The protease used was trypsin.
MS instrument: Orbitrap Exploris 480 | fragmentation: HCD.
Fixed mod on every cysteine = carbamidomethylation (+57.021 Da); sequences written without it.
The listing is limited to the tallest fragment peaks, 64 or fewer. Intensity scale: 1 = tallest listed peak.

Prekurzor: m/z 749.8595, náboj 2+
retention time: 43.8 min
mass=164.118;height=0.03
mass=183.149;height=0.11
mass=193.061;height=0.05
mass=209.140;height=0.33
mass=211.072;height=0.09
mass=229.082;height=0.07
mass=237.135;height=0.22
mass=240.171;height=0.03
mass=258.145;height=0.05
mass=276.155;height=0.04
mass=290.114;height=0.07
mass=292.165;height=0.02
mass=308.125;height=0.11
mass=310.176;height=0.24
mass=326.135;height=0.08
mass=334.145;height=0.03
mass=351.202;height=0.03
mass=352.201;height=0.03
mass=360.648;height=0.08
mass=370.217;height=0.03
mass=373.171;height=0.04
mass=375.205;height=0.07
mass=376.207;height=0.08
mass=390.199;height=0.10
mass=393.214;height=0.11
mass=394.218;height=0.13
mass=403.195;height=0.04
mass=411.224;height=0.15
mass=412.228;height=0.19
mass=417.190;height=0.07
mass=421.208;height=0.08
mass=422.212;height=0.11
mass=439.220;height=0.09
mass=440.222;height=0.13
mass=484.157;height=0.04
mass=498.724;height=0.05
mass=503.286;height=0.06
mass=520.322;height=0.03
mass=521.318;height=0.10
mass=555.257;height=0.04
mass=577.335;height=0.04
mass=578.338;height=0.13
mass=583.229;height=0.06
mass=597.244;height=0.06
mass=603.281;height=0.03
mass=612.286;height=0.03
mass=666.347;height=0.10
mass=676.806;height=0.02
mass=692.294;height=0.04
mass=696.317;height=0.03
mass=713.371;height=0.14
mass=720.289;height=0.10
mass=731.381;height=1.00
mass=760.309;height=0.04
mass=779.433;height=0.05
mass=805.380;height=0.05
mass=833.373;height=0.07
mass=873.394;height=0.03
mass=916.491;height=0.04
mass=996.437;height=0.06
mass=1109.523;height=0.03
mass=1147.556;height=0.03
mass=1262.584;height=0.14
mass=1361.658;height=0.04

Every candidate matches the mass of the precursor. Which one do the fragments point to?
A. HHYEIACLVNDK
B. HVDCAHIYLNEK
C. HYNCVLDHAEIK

Answer: B
Series b and y, matched ions: 2 for A, 20 for B and 2 for C.

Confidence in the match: very high
Annotated peaks: y_2 at 276.155, y_3 at 390.199, y_4 at 503.286, y_5 at 666.347, y_6 at 779.433, y_7 at 916.491, y_9 at 1147.556, y_10 at 1262.584, y_11 at 1361.658, b_2 at 237.135, b_5 at 583.229, b_6 at 720.289, b_6^2+ at 360.648, b_7 at 833.373, b_7^2+ at 417.190, b_8 at 996.437, b_8^2+ at 498.724, b_9 at 1109.523, b_10^2+ at 612.286, b_11^2+ at 676.806, y_2-H2O at 258.145, y_3-NH3 at 373.171, b_10-H2O^2+ at 603.281, a_2 at 209.140, a_6 at 692.294, a_7 at 805.380